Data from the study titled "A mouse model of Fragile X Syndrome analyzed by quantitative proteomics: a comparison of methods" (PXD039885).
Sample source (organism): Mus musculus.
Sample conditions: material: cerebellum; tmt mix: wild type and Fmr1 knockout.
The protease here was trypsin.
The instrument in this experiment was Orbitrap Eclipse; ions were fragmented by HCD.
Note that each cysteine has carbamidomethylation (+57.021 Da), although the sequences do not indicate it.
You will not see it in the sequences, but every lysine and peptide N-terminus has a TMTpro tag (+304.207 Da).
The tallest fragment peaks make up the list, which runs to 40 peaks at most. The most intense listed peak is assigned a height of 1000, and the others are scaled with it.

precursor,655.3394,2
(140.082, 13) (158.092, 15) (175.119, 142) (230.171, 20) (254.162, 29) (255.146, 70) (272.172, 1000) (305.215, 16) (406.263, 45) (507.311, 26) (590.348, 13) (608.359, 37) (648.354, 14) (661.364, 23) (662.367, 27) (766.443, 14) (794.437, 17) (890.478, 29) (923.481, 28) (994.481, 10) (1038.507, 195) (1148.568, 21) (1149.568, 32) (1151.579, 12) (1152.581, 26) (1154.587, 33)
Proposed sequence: TTTWEDPR
How sure: confident
Could also be: none found
Matched intensity: 86% | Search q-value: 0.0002 | Protein match: E3 ubiquitin-protein ligase NEDD4-like (Nedd4l, Q8CFI0) | Order not shown by the fragments: none
Marked peaks:
(140.082, 13)(none) (158.092, 15)(y1-NH3+) (175.119, 142)(y1+) (230.171, 20)(none) (254.162, 29)(y2-H2O+) (255.146, 70)(y2-NH3+) (272.172, 1000)(y2+) (305.215, 16)(cleaved tag) (406.263, 45)(b1+) (507.311, 26)(b2+) (590.348, 13)(b3-H2O+) (608.359, 37)(b3+) (648.354, 14)(none) (661.364, 23)(none) (662.367, 27)(none) (766.443, 14)(a4+) (794.437, 17)(b4+) (890.478, 29)(none) (923.481, 28)(b5+) (994.481, 10)(none) (1038.507, 195)(b6+) (1148.568, 21)(none) (1149.568, 32)(none) (1151.579, 12)(none) (1152.581, 26)(none) (1154.587, 33)(none)